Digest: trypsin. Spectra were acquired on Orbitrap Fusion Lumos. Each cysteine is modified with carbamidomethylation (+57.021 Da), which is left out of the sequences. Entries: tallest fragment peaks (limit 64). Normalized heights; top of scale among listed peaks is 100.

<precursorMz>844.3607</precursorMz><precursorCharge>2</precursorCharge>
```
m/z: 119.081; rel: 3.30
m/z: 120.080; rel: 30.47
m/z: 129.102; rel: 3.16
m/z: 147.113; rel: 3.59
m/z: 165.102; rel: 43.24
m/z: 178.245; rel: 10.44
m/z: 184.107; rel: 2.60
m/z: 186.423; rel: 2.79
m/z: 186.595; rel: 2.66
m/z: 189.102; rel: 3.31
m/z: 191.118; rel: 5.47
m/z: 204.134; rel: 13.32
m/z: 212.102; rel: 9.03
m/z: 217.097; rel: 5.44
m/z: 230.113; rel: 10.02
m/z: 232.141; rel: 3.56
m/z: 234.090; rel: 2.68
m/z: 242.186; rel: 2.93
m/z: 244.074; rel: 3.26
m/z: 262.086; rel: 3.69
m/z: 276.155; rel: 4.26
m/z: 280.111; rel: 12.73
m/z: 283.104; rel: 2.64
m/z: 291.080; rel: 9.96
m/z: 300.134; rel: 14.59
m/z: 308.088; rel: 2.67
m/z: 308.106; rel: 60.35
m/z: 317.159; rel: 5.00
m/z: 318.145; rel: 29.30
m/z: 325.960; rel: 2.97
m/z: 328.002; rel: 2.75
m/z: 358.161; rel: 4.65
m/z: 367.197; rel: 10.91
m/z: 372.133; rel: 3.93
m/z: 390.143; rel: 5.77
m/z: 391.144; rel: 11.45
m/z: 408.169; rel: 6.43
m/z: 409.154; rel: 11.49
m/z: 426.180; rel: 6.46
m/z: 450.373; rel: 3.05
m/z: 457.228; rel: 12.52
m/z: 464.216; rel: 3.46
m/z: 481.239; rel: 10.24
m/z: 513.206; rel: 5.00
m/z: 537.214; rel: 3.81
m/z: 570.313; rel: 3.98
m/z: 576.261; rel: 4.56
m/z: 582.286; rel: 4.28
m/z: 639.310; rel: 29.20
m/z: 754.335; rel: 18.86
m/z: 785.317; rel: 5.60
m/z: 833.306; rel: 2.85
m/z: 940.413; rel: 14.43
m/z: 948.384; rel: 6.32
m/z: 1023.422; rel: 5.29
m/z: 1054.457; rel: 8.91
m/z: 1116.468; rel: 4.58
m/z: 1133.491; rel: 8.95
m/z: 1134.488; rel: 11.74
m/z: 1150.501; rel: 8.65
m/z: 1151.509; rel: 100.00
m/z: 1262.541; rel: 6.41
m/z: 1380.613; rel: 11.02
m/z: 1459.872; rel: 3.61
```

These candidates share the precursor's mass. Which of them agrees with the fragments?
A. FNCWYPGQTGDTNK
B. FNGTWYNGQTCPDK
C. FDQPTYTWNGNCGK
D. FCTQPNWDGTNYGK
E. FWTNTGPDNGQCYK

D fits best. Matched b and y ions per candidate: 1 for A, 2 for B, 2 for C, 15 for D and 1 for E.

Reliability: confident
Peak assignments: y10 (1151.509) | b2 (308.106) | F immonium (120.080) | y6 (639.310) | y7 (754.335) | y8 (940.413) | y2 (204.134) | a2 (280.111) | y10-NH3 (1134.488) | b3 (409.154) | b3-H2O (391.144) | y12 (1380.613) | y3 (367.197) | y4 (481.239) | int. TQ (230.113) | int. PN (212.102) | y10-H2O (1133.491) | y9 (1054.457) | y11-NH3 (1262.541) | int. CTQ (390.143) | int. PNWD (513.206) | y10^2 (576.261) | y5 (582.286) | int. CTQ-H2O (372.133) | b4 (537.214) | int. CT (262.086) | y1 (147.113) | y4-NH3 (464.216) | int. CT-H2O (244.074) | y1-H2O (129.102) | int. CT-CO (234.090) | int. PN-CO (184.107)